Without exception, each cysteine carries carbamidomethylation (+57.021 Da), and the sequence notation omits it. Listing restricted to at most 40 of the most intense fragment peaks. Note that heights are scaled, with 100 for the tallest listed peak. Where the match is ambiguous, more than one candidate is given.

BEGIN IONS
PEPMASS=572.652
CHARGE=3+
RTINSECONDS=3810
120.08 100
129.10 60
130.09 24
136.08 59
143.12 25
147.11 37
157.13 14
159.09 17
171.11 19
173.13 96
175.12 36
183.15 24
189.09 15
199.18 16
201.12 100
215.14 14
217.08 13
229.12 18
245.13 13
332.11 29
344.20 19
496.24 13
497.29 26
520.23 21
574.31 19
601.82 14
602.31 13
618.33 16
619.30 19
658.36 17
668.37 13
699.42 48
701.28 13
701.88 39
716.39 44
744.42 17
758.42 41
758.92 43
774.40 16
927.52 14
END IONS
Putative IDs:
1) SILSLTGRPTPLSW[+31.9898]R	30%
2) something unlisted	70%
Identified fragments:
159.09 W immonium
173.13 a2
175.12 y1
201.12 b2
601.82 y10++
658.36 y11++
701.88 y12++
758.42 y13++
758.92 y13++ M+1

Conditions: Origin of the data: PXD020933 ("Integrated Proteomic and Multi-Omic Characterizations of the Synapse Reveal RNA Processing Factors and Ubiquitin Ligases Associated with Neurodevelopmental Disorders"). The study's record names Homo sapiens and Mus musculus. Digestion of the proteins employed trypsin. The peptide ions were fragmented by HCD; the mass spectrometer was Q Exactive.